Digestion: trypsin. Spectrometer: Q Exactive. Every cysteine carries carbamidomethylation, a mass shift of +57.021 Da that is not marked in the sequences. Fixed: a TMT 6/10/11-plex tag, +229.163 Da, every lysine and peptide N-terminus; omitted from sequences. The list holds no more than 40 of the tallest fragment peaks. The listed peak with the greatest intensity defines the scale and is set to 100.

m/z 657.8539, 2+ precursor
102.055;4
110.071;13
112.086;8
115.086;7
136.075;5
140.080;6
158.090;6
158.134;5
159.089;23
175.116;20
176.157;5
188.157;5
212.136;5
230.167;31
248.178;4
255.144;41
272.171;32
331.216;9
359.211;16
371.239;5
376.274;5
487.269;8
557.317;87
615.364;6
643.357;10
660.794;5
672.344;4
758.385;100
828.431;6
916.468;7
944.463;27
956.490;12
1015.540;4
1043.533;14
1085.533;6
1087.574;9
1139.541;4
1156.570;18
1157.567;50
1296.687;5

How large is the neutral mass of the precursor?
Neutral mass = 2 × (m/z − 1.00728) = 1313.693 Da.

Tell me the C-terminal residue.
Arginine (R).

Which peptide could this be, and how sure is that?
EQGVDWVPR (99%)

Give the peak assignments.
- y1, 175.116
- y2, 272.171
- y3, 371.239
- y4, 557.317
- y5, 672.344
- y7, 828.431
- y8, 956.490
- b1, 359.211
- b2, 487.269
- b4, 643.357
- b5, 758.385
- b6, 944.463
- b7, 1043.533
- y1-NH3, 158.090
- y2-NH3, 255.144
- a1, 331.216
- a4, 615.364
- a6, 916.468
- a7, 1015.540
- immonium E, 102.055
- immonium R-NH3, 112.086
- immonium W, 159.089
- tag ion, 230.167

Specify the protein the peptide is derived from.
Oxysterol-binding protein (NEMVEDRAFT_v1g50345, A7SK18), residues 560 to 568.

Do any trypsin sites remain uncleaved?
Zero.